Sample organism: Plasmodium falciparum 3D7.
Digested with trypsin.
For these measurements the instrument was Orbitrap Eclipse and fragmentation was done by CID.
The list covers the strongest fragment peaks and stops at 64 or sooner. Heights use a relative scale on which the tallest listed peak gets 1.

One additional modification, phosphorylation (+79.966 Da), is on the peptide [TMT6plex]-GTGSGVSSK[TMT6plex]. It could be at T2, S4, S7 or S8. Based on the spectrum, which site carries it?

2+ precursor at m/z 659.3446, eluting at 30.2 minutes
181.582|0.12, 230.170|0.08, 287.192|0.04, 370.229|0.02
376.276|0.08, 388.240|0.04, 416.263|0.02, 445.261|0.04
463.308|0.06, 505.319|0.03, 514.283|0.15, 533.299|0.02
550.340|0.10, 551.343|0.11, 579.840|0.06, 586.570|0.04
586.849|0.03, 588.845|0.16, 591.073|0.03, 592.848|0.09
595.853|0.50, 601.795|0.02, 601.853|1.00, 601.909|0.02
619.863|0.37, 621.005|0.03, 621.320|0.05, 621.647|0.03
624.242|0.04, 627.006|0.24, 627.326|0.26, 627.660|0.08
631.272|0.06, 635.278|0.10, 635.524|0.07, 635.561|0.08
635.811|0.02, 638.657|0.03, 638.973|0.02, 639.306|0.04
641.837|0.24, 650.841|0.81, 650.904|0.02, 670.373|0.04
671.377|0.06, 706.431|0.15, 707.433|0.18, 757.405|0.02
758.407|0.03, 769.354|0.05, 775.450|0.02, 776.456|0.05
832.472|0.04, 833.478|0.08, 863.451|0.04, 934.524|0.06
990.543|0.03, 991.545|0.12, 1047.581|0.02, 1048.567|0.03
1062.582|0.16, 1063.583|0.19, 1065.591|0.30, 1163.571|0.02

It is S4, and not T2, that fits b2 at 388.240 and b3 at 445.261. The signal assigned to y3 at 550.340 and y5 at 706.431 is compatible with S4 and not with S7. A modification at S4 accounts for y2 at 463.308, y3 at 550.340 and y5 at 706.431, whereas one at S8 does not. The modification is placed on S4, which gives [TMT6plex]-GTGS[Phospho]GVSSK[TMT6plex].

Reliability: confident
Peak annotations:
ion	m/z
intact tag	230.170
b1	287.192
b2-H2O	370.229
y1	376.276
b2	388.240
b3	445.261
y2	463.308
b4-H3PO4	514.283
y3	550.340
b6-H3PO4	670.373
y5	706.431
b7-H3PO4	757.405
y6-H3PO4	775.450
y7-H3PO4	832.472